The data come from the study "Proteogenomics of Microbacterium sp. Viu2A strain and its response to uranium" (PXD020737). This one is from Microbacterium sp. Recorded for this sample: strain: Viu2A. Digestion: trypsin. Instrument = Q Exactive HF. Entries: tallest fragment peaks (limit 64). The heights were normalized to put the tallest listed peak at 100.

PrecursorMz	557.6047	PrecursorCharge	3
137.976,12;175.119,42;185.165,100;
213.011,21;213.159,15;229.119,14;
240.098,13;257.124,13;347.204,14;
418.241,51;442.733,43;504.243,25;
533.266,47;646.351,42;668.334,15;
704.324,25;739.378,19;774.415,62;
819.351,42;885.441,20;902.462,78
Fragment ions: 175.119 = y1 | 504.243 = y4 | 704.324 = y6 | 819.351 = y7 | 668.334 = b7 | 739.378 = b8
Sequence: AHLTSTGALDAEAEER, 0.90
Mods: none; Calculated mass: 1669.7907 Da; Error: +0.9 ppm; Bond coverage: 6 of 15
Looks chimeric with: VIQQLDAATR [z=2] - 213.159 = b2 | 347.204 = y3 | 418.241 = y4 | 646.351 = y6 | 774.415 = y7